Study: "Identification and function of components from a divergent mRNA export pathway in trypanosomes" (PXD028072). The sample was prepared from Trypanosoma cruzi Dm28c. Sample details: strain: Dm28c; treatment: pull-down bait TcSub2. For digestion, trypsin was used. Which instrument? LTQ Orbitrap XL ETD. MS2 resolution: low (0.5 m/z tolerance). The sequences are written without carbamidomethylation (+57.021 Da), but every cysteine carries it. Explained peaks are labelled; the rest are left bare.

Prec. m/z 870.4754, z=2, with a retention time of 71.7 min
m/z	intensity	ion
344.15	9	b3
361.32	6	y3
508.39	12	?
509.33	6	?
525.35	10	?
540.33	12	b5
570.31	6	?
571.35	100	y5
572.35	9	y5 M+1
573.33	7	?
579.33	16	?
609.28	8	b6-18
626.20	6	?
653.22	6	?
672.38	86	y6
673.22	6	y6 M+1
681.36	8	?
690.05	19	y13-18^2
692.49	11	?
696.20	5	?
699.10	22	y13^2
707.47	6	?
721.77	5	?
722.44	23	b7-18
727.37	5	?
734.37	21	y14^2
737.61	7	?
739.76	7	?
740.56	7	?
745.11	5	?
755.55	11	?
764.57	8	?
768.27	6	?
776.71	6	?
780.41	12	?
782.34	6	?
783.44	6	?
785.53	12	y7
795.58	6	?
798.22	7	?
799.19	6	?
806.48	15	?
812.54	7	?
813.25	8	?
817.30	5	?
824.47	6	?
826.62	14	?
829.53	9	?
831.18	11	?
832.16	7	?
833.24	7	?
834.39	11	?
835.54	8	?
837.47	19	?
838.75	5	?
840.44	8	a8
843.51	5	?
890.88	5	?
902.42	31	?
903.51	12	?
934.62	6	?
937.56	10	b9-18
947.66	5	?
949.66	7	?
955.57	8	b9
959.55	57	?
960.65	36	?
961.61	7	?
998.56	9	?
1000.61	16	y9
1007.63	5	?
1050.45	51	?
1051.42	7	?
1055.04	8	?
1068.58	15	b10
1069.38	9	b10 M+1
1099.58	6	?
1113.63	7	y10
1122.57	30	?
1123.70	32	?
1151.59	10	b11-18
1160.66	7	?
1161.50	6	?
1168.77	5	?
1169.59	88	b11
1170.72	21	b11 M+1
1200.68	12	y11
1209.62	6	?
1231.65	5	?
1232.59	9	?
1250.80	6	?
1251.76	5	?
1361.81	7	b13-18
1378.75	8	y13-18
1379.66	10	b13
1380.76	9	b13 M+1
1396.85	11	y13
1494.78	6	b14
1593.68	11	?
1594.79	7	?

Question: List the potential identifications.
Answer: (+42.01)-TEAPVSLQSLTPLDVK
Confidence in the match: confident, 99%

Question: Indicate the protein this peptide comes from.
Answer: ER membrane protein complex subunit 2 (TCDM_08220, V5B876), residues 2 to 17.

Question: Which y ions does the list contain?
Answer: y3, y5, y6, y7, y9, y10, y11, y13 and y14.

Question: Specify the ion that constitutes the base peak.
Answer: At m/z 571.35 the ion is y5, which denotes the last 5 residues (PLDVK), charge 1+.

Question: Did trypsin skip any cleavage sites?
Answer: It has none.